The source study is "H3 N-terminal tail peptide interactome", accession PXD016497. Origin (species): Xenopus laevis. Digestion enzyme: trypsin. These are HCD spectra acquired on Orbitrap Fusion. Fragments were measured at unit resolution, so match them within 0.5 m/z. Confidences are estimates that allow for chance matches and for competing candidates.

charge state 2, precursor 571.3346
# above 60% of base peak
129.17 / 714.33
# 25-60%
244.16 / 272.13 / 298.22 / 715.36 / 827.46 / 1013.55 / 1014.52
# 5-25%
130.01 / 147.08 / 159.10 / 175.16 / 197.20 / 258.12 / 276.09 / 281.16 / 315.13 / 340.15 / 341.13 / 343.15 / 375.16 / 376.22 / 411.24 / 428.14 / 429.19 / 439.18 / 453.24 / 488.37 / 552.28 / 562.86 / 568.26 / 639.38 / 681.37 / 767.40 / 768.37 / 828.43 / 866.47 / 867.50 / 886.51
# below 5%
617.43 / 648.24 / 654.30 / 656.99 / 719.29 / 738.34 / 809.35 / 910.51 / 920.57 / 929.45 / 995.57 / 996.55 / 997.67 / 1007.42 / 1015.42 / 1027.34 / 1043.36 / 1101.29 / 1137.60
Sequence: KWLPELVEK
Est. probability: 0.99
PTMs: none; Molecular formula: C55H88N12O14; Monoisotopic mass: 1140.6543 Da; Share of listed intensity explained: 57%; Measured neutral mass: 1140.655 Da
Assigned peaks: y1-H2O (129.17) | y6 (714.33) | y7 (827.46) | y6 iso1 (715.36) | y8 (1013.55) | b2-NH3 (298.22) | y7 iso1 (828.43) | y1 (147.08) | W immonium (159.10) | b3-NH3 (411.24) | b3 (428.14) | y2-H2O (258.12) | y2 (276.09) | y3 (375.16) | y4 (488.37) | b2 (315.13) | b7 (866.47) | b6 (767.40) | b5 (654.30) | y8-NH3 (996.55) | y5 (617.43) | y8-NH3 iso1 (997.67) | y7-H2O (809.35)